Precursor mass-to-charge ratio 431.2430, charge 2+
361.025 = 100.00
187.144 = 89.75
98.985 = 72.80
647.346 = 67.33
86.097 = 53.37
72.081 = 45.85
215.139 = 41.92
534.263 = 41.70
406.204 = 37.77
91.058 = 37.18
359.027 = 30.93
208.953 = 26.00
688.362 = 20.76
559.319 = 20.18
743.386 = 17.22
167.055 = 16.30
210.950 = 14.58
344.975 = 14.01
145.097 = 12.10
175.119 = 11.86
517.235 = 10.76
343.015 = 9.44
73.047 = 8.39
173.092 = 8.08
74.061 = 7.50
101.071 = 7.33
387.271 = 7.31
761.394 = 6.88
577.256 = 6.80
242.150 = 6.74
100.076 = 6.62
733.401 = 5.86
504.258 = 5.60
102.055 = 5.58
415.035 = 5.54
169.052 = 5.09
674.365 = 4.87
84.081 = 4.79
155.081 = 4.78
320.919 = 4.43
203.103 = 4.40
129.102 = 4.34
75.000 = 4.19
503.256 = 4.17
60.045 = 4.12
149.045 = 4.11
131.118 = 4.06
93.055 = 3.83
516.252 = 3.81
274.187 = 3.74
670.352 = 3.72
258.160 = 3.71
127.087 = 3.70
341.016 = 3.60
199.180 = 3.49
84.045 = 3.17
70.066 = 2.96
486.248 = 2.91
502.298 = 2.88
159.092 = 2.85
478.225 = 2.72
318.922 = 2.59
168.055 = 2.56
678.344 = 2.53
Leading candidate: TLLQGSSR (98%)
Mods: none
Chemical formula: C35H64N12O13
Calculated mass: 860.4716 Da
Explained intensity: 38%
From protein: Uncharacterized protein (NVIE_005910, A0A060HGU1)
Protein positions: 784-791
Taxon: Nitrososphaera viennensis
Peak identities:
361.025 = 100.00 <unassigned>
187.144 = 89.75 <a2>
98.985 = 72.80 <unassigned>
647.346 = 67.33 <y6>
86.097 = 53.37 <imm(L/I)>
72.081 = 45.85 <unassigned>
215.139 = 41.92 <b2>
534.263 = 41.70 <y5>
406.204 = 37.77 <y4>
91.058 = 37.18 <unassigned>
359.027 = 30.93 <unassigned>
208.953 = 26.00 <unassigned>
688.362 = 20.76 <unassigned>
559.319 = 20.18 <unassigned>
743.386 = 17.22 <unassigned>
167.055 = 16.30 <unassigned>
210.950 = 14.58 <unassigned>
344.975 = 14.01 <unassigned>
145.097 = 12.10 <unassigned>
175.119 = 11.86 <y1>
517.235 = 10.76 <y5-17>
343.015 = 9.44 <unassigned>
73.047 = 8.39 <unassigned>
173.092 = 8.08 <unassigned>
74.061 = 7.50 <a1>
101.071 = 7.33 <imm(Q)>
387.271 = 7.31 <unassigned>
761.394 = 6.88 <unassigned>
577.256 = 6.80 <unassigned>
242.150 = 6.74 <unassigned>
100.076 = 6.62 <unassigned>
733.401 = 5.86 <unassigned>
504.258 = 5.60 <unassigned>
102.055 = 5.58 <unassigned>
415.035 = 5.54 <unassigned>
169.052 = 5.09 <unassigned>
674.365 = 4.87 <unassigned>
84.081 = 4.79 <unassigned>
155.081 = 4.78 <unassigned>
320.919 = 4.43 <unassigned>
203.103 = 4.40 <unassigned>
129.102 = 4.34 <unassigned>
75.000 = 4.19 <unassigned>
503.256 = 4.17 <unassigned>
60.045 = 4.12 <imm(S)>
149.045 = 4.11 <unassigned>
131.118 = 4.06 <unassigned>
93.055 = 3.83 <unassigned>
516.252 = 3.81 <y5-18>
274.187 = 3.74 <unassigned>
670.352 = 3.72 <unassigned>
258.160 = 3.71 <unassigned>
127.087 = 3.70 <unassigned>
341.016 = 3.60 <unassigned>
199.180 = 3.49 <unassigned>
84.045 = 3.17 <imm(Q-17)>
70.066 = 2.96 <unassigned>
486.248 = 2.91 <unassigned>
502.298 = 2.88 <unassigned>
159.092 = 2.85 <unassigned>
478.225 = 2.72 <unassigned>
318.922 = 2.59 <unassigned>
168.055 = 2.56 <unassigned>
678.344 = 2.53 <unassigned>

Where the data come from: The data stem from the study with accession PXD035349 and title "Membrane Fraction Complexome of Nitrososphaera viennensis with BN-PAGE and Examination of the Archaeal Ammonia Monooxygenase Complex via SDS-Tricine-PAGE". Sample from Nitrososphaera viennensis EN76. Conditions of this sample: strain: EN76; material: membrane fraction; medium: freshwater medium with ammonium chloride and pyruvate; setting: continuous bioreactor culture; extract: n-dodecyl-beta-D-maltoside solubilised membrane proteins, gel bands. Digested with trypsin. Acquisition was done on Q Exactive HF. Fragment m/z values are singly charged equivalents where a charge could be assigned, and as recorded otherwise.